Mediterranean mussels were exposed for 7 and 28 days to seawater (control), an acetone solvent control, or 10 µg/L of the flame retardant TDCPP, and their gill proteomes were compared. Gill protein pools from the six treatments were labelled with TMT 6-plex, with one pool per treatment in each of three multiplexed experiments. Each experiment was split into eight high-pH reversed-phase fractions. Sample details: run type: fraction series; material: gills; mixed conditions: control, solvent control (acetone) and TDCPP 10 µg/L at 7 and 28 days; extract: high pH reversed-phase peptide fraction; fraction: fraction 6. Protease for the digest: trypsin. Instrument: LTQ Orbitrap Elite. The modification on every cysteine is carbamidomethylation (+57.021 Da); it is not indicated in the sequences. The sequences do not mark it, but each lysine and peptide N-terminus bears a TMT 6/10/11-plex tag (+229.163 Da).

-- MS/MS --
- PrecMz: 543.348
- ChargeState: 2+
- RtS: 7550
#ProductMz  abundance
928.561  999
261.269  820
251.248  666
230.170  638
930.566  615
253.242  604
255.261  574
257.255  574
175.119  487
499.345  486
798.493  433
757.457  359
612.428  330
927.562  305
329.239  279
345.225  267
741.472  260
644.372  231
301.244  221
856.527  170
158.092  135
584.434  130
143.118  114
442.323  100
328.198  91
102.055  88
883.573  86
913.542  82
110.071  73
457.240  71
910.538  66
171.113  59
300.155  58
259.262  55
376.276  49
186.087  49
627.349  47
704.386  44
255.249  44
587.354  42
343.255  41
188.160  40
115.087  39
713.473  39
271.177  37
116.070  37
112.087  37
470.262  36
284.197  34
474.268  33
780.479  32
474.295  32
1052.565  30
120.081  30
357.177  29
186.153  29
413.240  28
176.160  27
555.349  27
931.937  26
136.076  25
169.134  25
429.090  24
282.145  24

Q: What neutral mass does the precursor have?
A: Neutral mass: 1084.681 Da; formula: (m/z − 1.00728) × 2.

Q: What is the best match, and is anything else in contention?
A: VLGIEGLR
Conf.: 99%
Alternatives: none

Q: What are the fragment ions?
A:
175.119  y1
345.225  y3
474.268  y4
587.354  y5
644.372  y6
757.457  y7
329.239  b1
442.323  b2
499.345  b3
612.428  b4
741.472  b5
798.493  b6
158.092  y1-NH3
271.177  y2-NH3
328.198  y3-NH3
457.240  y4-NH3
627.349  y6-NH3
780.479  b6-H2O
301.244  a1
584.434  a4
713.473  a5
282.145  GIE-H2O internal
284.197  LGI internal
300.155  GIE internal
357.177  GIEG internal
413.240  LGIE internal
102.055  imm. E
112.087  imm. R-NH3
230.170  tag ion

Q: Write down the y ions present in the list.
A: y1, y3, y4, y5, y6 and y7.